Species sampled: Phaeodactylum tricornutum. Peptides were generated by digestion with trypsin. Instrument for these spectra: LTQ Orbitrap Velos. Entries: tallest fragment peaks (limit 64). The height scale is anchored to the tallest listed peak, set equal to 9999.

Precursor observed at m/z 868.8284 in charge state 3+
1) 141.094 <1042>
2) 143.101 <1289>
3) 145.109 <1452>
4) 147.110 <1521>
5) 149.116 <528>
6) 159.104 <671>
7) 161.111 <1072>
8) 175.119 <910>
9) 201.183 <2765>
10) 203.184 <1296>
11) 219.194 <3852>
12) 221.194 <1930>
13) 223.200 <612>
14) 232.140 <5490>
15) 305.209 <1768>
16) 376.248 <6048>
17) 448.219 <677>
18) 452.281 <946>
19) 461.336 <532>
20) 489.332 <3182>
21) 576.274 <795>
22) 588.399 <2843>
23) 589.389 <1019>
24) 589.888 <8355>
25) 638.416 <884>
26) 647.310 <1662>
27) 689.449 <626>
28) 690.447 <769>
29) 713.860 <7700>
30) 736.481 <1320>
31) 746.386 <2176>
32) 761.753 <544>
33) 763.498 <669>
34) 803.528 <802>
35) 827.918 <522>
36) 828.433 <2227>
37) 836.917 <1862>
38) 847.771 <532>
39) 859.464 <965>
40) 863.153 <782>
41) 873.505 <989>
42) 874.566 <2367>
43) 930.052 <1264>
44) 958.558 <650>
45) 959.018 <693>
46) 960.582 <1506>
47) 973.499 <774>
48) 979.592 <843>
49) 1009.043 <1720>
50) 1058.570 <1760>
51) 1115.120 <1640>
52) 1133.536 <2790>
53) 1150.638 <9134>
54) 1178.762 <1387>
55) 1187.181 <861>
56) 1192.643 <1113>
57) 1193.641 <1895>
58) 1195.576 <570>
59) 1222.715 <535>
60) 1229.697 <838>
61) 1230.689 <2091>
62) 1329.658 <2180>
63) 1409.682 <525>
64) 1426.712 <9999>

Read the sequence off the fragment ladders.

The precursor, m/z 868.8284 with charge state 3+, has neutral mass 2603.463 Da.

y series read C-terminus first; origin at water plus a proton (19.018):
y1 175.119: +156.101 = R
y2 232.140: +57.021 = G
y4 448.219: +216.079 = a gap that fits D + T, or E + S (order open)
y5 576.274: +128.055 = Q
y6 647.310: +71.036 = A
y7 746.386: +99.076 = V
y8 859.464: +113.078 = L/I
y9 973.499: +114.035 = N
y10 1133.536: +160.037 = C(+57.02)
y12 1329.658: +196.122 = a gap that fits P + V (order open)
y13 1426.712: +97.054 = P
The whole peptide (MH+) lies 1177.76 above the last y ion, matching residues not identified by this step

b ladder, starting at 1.007 for a proton, read from the N-terminus:
b1 376.248: +375.241 = A with the terminal +304.21
b2 489.332: +113.084 = L/I
b3 588.399: +99.067 = V
b4 689.449: +101.050 = T
b6 1178.762: +489.313 = a gap that fits G + K(+304.21) (order open)

These singly charged ions give only part of the sequence: (itraq8)-ALVT[489.313 Da]P[196.122 Da]C(cam)NLVAQ[216.079 Da]GR. I and L are not distinguished.

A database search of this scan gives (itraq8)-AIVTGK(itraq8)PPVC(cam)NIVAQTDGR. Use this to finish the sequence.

The gap of 489.313 is GK(itraq8), calculated 489.322.
The gap of 196.122 is PV, calculated 196.121.
The gap of 216.079 is TD, calculated 216.075.
Peptide mass: 2603.468 Da (calculated).

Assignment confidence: almost certain, 99%
Peak assignments: 175.119 -> y1 | 232.140 -> y2 | 448.219 -> y4 | 576.274 -> y5 | 647.310 -> y6 | 746.386 -> y7 | 859.464 -> y8 | 973.499 -> y9 | 1133.536 -> y10 | 1329.658 -> y12 | 1426.712 -> y13 | 713.860 -> y13^2 | 1009.043 -> y16^2 | 1058.570 -> y17^2 | 1115.120 -> y18^2 | 376.248 -> b1 | 489.332 -> b2 | 588.399 -> b3 | 689.449 -> b4 | 1178.762 -> b6 | 589.888 -> b6^2 | 638.416 -> b7^2 | 736.481 -> b9^2 | 873.505 -> b11^2 | 930.052 -> b12^2 | 979.592 -> b13^2 | 1187.181 -> b17^2 | 1409.682 -> y13-NH3 | 461.336 -> a2 | 863.153 -> p-NH3^3 | 690.447 -> int(VTGK(itraq8))